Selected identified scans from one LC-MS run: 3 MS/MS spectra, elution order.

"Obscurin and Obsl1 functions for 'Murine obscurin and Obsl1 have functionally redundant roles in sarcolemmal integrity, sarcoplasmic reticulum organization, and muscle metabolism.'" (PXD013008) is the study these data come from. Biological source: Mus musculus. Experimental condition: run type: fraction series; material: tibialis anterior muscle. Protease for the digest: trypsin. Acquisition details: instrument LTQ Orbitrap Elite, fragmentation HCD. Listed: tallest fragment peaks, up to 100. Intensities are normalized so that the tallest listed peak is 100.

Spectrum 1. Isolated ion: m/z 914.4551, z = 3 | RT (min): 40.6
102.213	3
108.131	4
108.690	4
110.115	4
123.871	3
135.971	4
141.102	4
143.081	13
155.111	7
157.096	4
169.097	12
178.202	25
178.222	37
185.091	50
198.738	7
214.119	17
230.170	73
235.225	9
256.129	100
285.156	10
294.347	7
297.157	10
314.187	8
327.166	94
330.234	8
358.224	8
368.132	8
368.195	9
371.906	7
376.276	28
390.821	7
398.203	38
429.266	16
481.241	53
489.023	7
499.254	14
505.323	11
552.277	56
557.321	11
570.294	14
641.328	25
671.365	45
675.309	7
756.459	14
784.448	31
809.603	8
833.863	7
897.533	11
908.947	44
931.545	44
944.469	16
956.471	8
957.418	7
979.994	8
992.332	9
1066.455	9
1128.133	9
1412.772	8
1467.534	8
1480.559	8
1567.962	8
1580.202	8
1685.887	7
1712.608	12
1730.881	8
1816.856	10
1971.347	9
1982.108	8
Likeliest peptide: (ac)-AAAAATAAAAAAPSGGGGGGEEERLEEK(tmt) 90%
Chemical formula: C110[13C]4H186N33[15N]O44; Cleavages seen: 12 of 27
Peak identities: 376.276 = y1, 505.323 = y2, 1816.856 = y16, 908.947 = y16(2+), 944.469 = y17(2+), 979.994 = y18(2+), 185.091 = b2, 256.129 = b3, 327.166 = b4, 398.203 = b5, 499.254 = b6, 570.294 = b7, 641.328 = b8, 481.241 = b6-18, 552.277 = b7-18, 157.096 = a2, 141.102 = int AP-28, 143.081 = int AA, 169.097 = int AP, 214.119 = int AAA, 285.156 = int AAAA, 230.170 = tag ion
Probably co-isolated: (tmt)-GAAQNIIPASTGAAK(tmt), 2+, precursor 914.54. Ions: 429.266 = b3, 557.321 = b4, 671.365 = b5, 784.448 = b6, 897.533 = b7, 931.545 = y8

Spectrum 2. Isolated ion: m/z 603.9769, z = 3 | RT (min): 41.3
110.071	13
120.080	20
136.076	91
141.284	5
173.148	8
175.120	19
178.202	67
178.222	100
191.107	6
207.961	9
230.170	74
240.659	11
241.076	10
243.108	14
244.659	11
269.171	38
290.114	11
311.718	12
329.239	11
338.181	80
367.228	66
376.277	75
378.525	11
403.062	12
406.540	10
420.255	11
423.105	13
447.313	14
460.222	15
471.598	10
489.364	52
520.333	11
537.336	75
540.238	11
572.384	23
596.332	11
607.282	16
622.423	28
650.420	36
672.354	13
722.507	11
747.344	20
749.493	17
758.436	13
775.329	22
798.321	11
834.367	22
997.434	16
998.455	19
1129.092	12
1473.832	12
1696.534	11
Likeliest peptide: (tmt)-HIGLVYSGM(ox)GPDYR 99%
Chemical formula: C78[13C]4H125N20[15N]O23S; Cleavages seen: 8 of 13; Protein match: Proteasome subunit alpha type-2 (Psma2, P49722); Position in protein: 71-84
Peak identities: 175.120 = y1, 338.181 = y2, 607.282 = y5, 367.228 = b1, 240.659 = b2(2+), 537.336 = b3, 269.171 = b3(2+), 650.420 = b4, 749.493 = b5, 747.344 = y7-64, 997.434 = y9-64, 622.423 = a4, 110.071 = imm H, 136.076 = imm Y, 230.170 = tag ion

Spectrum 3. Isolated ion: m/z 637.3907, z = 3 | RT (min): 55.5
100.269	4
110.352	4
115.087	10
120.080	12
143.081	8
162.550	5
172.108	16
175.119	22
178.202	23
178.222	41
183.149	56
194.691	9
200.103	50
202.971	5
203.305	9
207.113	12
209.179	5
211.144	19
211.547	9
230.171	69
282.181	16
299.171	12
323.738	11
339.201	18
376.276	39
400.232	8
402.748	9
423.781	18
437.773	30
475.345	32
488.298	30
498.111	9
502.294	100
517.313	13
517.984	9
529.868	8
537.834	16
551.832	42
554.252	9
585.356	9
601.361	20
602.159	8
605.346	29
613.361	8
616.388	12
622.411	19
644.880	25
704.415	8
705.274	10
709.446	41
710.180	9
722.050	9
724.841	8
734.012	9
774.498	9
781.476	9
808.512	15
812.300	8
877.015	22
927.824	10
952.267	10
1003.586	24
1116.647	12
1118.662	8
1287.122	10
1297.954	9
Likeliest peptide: (tmt)-SK(tmt)AEEVVSFVK(tmt) 99%
Chemical formula: C79[13C]12H151N16[15N]3O24; Cleavages seen: 7 of 10; Protein match: FUN14 domain-containing protein 2 (Fundc2, Q9D6K8); Position in protein: 122-132
Peak identities: 376.276 = y1, 475.345 = y2, 622.411 = y3, 709.446 = y4, 808.512 = y5, 437.773 = b4(2+), 1003.586 = b5, 502.294 = b5(2+), 551.832 = b6(2+), 601.361 = b7(2+), 644.880 = b8(2+), 120.080 = imm F, 230.171 = tag ion